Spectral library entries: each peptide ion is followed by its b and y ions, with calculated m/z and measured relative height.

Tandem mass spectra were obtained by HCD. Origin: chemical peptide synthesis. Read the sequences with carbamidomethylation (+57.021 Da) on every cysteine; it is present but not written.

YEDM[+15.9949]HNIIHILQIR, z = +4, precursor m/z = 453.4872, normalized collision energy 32
175.1190 → 17 <y1>; 288.2030 → 8 <y2>; 293.1132 → 11 <b2>;
321.7185 → 1 <y5++>; 390.2480 → 35 <y6++>; 390.5063 → 1 <b9+++>;
403.6423 → 2 <b6++>; 408.1401 → 4 <b3>; 416.2616 → 33 <y3>;
419.5911 → 13 <y10+++>; 446.7900 → 9 <y7++>; 460.1844 → 2 <b7++>;
468.6028 → 10 <y11+++>; 503.3320 → 4 <y8++>; 506.9452 → 16 <y12+++>;
529.3456 → 100 <y4>; 549.9594 → 12 <y13+++>; 560.3535 → 15 <y9++>;
585.2559 → 7 <b9++>; 628.8829 → 21 <y10++>; 642.4297 → 67 <y5>;
702.4006 → 2 <y11++>; 759.9141 → 1 <y12++>; 779.4886 → 37 <y6>;
806.2774 → 3 <b6>; 892.5727 → 8 <y7>; 919.3615 → 5 <b7>;
1005.6567 → 4 <y8>; 1032.4456 → 6 <b8>; 1119.6997 → 2 <y9>

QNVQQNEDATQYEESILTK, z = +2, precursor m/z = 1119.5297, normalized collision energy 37
147.1128 → 25 <y1>; 243.1088 → 100 <b2>; 248.1605 → 67 <y2>;
342.1772 → 62 <b3>; 361.2445 → 64 <y3>; 470.2358 → 16 <b4>;
474.3286 → 20 <y4>; 561.3607 → 43 <y5>; 690.4033 → 24 <y6>;
819.4458 → 24 <y7>; 982.5092 → 28 <y8>; 1110.5677 → 14 <y9>;
1211.6154 → 16 <y10>; 1282.6525 → 11 <y11>; 1397.6794 → 11 <y12>;
1526.7220 → 6 <y13>; 1640.7650 → 9 <y14>

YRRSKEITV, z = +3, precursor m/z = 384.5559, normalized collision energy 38
118.0863 → 47 <y1>; 219.1339 → 17 <y2>; 238.6400 → 7 <b3++>;
282.1561 → 8 <b4++>; 320.1717 → 6 <b2>; 346.2036 → 72 <b5++>;
410.7249 → 100 <b6++>; 461.2606 → 6 <y4>; 467.2669 → 10 <b7++>;
476.2728 → 7 <b3>; 517.7907 → 5 <b8++>; 563.3049 → 29 <b4>;
691.3998 → 5 <b5>; 820.4424 → 5 <b6>

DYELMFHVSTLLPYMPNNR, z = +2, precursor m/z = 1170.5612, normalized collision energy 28
408.1401 → 7 <b3>; 500.2576 → 34 <y4>; 521.2242 → 8 <b4>;
652.2647 → 8 <b5>; 771.3983 → 7 <y13++>; 844.9325 → 5 <y14++>;
891.4141 → 100 <y7>; 910.4528 → 13 <y15++>; 936.3920 → 34 <b7>;
1004.4982 → 37 <y8>; 1031.5161 → 6 <y17++>; 1035.4604 → 42 <b8>;
1113.0477 → 16 <y18++>; 1122.4924 → 7 <b9>; 1218.6300 → 7 <y10>;
1305.6620 → 57 <y11>; 1404.7303 → 23 <y12>; 1449.7083 → 41 <b12>;
1541.7893 → 14 <y13>

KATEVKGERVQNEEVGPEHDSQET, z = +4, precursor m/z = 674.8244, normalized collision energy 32
120.0655 → 100 <y1>; 200.1394 → 6 <b2>; 249.1081 → 7 <y2>;
301.1870 → 3 <b3>; 357.7109 → 1 <b7++>; 377.1667 → 1 <y3>;
409.5666 → 1 <b11+++>; 430.2296 → 7 <b4>; 447.5809 → 3 <b12+++>;
471.6936 → 1 <y8++>; 490.5951 → 19 <b13+++>; 500.2043 → 1 <y9++>;
500.2827 → 2 <b9++>; 529.2980 → 9 <b5>; 533.6093 → 41 <b14+++>;
549.7385 → 1 <y10++>; 549.8170 → 1 <b10++>; 566.6321 → 5 <b15+++>;
579.2256 → 1 <y5>; 585.6392 → 3 <b16+++>; 613.8462 → 6 <b11++>;
657.3930 → 4 <b6>; 661.0043 → 1 <b18+++>; 706.6907 → 5 <b19+++>;
716.2845 → 2 <y6>; 735.3890 → 20 <b13++>; 745.0330 → 27 <b20+++>;
756.3560 → 1 <y20+++>; 774.0436 → 30 <b21+++>; 799.9103 → 62 <b14++>;
816.7299 → 33 <b22+++>; 833.0527 → 1 <y22+++>; 849.4445 → 14 <b15++>;
859.7440 → 31 <b23+++>; 877.9552 → 9 <b16++>; 942.3799 → 4 <y8>;
991.0029 → 8 <b18++>; 999.4014 → 6 <y9>; 1020.4487 → 1 <y18++>;
1059.5323 → 1 <b19++>; 1098.4698 → 2 <y10>; 1117.0458 → 1 <b20++>;
1160.5619 → 1 <b21++>

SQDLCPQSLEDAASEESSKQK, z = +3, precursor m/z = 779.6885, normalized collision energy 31
147.1128 → 4 <y1>; 216.0979 → 45 <b2>; 275.1714 → 6 <y2>;
331.1248 → 74 <b3>; 403.2664 → 4 <y3>; 418.2114 → 1 <y7++>;
444.2089 → 15 <b4>; 461.7274 → 3 <y8++>; 490.2984 → 5 <y4>;
497.2460 → 2 <y9++>; 532.7646 → 1 <y10++>; 577.3304 → 10 <y5>;
590.2780 → 1 <y11++>; 604.2396 → 7 <b5>; 654.7993 → 3 <y12++>;
701.2923 → 1 <b6>; 706.3730 → 9 <y6>; 711.3414 → 2 <y13++>;
754.8574 → 6 <y14++>; 818.8867 → 5 <y15++>; 829.3509 → 2 <b7>;
835.4156 → 7 <y7>; 867.4130 → 100 <y16++>; 916.3829 → 1 <b8>;
922.4476 → 21 <y8>; 947.4283 → 32 <y17++>; 993.4847 → 13 <y9>;
1003.9704 → 6 <y18++>; 1061.4839 → 12 <y19++>; 1064.5219 → 13 <y10>;
1179.5488 → 14 <y11>; 1273.5365 → 1 <b11>; 1308.5914 → 15 <y12>;
1421.6754 → 7 <y13>; 1508.7075 → 12 <y14>; 1636.7660 → 1 <y15>;
1733.8188 → 6 <y16>

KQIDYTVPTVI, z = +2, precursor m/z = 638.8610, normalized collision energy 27
132.1019 → 11 <y1>; 231.1703 → 14 <y2>; 429.2708 → 49 <y4>;
473.2556 → 3 <b8++>; 523.7795 → 6 <b9++>; 573.3137 → 5 <b10++>;
648.3351 → 4 <b5>; 749.3828 → 8 <b6>; 848.4512 → 100 <b7>;
1046.5516 → 31 <b9>; 1145.6201 → 12 <b10>

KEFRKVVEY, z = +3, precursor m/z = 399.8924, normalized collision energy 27
182.0812 → 100 <y1>; 281.1608 → 1 <b4++>; 311.1237 → 2 <y2>;
319.1814 → 1 <y5++>; 345.2083 → 1 <b5++>; 394.7425 → 8 <b6++>;
444.2767 → 13 <b7++>; 470.7662 → 5 <y7++>; 508.7980 → 28 <b8++>;
535.2875 → 10 <y8++>; 561.3143 → 4 <b4>; 689.4093 → 1 <b5>;
788.4777 → 3 <b6>

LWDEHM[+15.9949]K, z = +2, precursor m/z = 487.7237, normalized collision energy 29
147.1128 → 6 <y1>; 294.1482 → 15 <y2>; 300.1707 → 23 <b2>;
338.1420 → 2 <y5++>; 415.1976 → 4 <b3>; 431.1816 → 27 <y6++>;
560.2497 → 16 <y4>; 675.2767 → 100 <y5>; 681.2991 → 1 <b5>;
828.3345 → 1 <b6>; 861.3560 → 41 <y6>